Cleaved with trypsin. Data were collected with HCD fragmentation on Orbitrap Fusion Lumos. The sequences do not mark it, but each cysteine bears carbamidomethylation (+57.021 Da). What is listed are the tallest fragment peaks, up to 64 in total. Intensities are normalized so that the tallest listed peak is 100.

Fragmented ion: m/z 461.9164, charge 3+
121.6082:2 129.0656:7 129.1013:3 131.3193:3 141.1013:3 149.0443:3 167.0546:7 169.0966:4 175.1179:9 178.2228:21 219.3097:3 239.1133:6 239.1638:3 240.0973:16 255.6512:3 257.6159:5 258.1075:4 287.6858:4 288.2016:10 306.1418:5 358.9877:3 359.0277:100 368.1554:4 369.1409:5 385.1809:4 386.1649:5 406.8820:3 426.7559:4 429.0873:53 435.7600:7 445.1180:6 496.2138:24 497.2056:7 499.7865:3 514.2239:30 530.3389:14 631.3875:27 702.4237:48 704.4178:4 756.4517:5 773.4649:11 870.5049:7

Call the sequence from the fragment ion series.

The precursor has m/z 461.9164 and charge 3+, which gives a neutral mass of 1382.727 Da.

y series, C-terminal residue first, counted from water plus a proton (19.018):
y1 175.1179: +156.1001 = R
y2 288.2016: +113.0837 = L/I
y(n) 530.3389: +242.1373 = a gap that may be E + L/I, or K + N (this step gives no order)
y(n) 631.3875: +101.0486 = T
y(n) 702.4237: +71.0362 = A
y(n) 773.4649: +71.0412 = A
y(n) 870.5049: +97.0400 = P
From: last y ion; to: whole peptide (MH+); difference: 513.23 = an open gap

Reading the b ions from the N-terminus, with a proton (1.007) as the start:
b(n) 386.1649: +385.1576 = an open gap
b(n) 514.2239: +128.0590 = Q

These singly charged ions give only part of the sequence: <gap 385.1576>QPAAT<gap 242.1373>LR. Read L as L or I.

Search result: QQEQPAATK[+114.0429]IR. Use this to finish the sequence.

385.1576: QQE, 385.160 by calculation
242.1373: K[+114.0429], 242.138 by calculation
Peptide mass: 1382.727 Da (calculated).

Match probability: 99%
Assignments: 141.10 [int PA-CO], 169.10 [int PA], 175.12 [y1], 239.11 [b2-H2O], 240.10 [b2-NH3], 258.11 [int QE], 288.20 [y2], 368.16 [b3-H2O], 369.14 [b3-NH3], 386.16 [b3], 426.76 [y7-H2O(2+)], 435.76 [y7(2+)], 496.21 [b4-H2O], 499.79 [y8(2+)], 514.22 [b4], 530.34 [y3], 631.39 [y4], 702.42 [y5], 773.46 [y6], 870.50 [y7]